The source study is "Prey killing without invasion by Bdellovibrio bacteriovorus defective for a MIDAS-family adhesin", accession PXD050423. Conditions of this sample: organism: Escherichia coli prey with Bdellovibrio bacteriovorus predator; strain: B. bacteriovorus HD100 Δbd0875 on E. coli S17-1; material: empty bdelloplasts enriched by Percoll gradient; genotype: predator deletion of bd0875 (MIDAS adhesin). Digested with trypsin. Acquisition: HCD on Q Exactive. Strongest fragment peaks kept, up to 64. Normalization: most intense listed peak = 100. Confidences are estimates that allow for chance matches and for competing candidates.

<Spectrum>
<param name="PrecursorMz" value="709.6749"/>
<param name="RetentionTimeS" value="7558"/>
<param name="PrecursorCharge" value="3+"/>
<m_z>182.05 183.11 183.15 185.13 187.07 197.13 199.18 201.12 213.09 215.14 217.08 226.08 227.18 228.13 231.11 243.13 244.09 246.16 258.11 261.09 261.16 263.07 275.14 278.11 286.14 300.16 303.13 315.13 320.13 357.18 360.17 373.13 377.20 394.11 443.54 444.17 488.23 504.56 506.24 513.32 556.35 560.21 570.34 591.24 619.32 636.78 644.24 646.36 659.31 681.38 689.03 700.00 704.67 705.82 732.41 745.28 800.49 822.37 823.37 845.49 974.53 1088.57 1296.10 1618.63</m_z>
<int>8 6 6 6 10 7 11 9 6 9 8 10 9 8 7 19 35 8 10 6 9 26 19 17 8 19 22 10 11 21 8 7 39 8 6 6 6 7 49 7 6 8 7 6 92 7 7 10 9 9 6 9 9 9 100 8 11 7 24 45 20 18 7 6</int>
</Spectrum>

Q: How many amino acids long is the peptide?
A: 18 residues.

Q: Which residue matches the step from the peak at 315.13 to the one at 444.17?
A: The peaks are 129.04 apart, matching glutamate (E) with residue mass 129.04.

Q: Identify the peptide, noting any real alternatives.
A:
#1 ADQEFDGLYNELLLEMAR [99%]

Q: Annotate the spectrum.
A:
m/z 187.07: b2
m/z 199.18: internal LL-CO
m/z 215.14: internal EL-CO
m/z 227.18: internal LL
m/z 243.13: internal EL
m/z 244.09: internal DQ
m/z 246.16: y2
m/z 258.11: internal QE
m/z 261.09: internal EM
m/z 278.11: internal YN
m/z 286.14: internal DGL
m/z 315.13: b3
m/z 320.13: internal FDG
m/z 357.18: internal NEL
m/z 360.17: y3-NH3
m/z 373.13: internal DQE
m/z 377.20: y3
m/z 444.17: b4
m/z 488.23: y4-H2O
m/z 506.24: y4
m/z 591.24: b5
m/z 619.32: y5
m/z 732.41: y6
m/z 745.28: b7-H2O
m/z 845.49: y7
m/z 974.53: y8
m/z 1088.57: y9